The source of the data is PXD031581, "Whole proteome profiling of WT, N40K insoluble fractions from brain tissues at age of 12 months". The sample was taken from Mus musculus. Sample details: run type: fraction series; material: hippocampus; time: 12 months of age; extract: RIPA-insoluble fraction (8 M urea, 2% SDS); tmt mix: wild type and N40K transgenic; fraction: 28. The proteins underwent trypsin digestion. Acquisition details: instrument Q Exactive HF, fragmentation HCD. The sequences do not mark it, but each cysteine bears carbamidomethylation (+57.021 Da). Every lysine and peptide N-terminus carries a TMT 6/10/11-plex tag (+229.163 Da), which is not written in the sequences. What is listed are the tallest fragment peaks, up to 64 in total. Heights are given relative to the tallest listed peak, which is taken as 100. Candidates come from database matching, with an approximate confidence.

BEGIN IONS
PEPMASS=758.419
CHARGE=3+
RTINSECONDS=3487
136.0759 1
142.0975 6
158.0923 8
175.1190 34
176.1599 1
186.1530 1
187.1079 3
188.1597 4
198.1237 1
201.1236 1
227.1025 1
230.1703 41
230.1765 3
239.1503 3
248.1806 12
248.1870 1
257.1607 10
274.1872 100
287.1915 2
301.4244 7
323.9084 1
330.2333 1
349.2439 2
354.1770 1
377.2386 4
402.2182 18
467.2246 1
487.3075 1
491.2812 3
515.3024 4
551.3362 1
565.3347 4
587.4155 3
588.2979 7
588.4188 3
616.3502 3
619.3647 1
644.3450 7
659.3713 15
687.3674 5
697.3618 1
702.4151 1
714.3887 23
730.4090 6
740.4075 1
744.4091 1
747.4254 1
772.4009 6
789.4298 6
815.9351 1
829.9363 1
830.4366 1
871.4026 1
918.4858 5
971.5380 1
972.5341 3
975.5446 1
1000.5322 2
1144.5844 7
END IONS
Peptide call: GDIEQKPESESILDVR
ID confidence: 0.99
Modifications: only the fixed ones | Residues the ladder does not order: P7-E8, S9-E10, I12-D14
Fragment matches: 158.0923 [y1-NH3] | 175.1190 [y1] | 201.1236 [internal SI] | 227.1025 [internal PE] | 230.1703 [intact tag] | 257.1607 [y2-NH3] | 274.1872 [y2] | 287.1915 [b1] | 402.2182 [b2] | 487.3075 [a3] | 515.3024 [b3] | 565.3347 [b6^2] | 616.3502 [a4] | 644.3450 [b4] | 702.4151 [y6] | 744.4091 [a5] | 772.4009 [b5] | 829.9363 [b11^2] | 830.4366 [b11^2 13C] | 918.4858 [y8] | 1000.5322 [b14^2] | 1144.5844 [y10]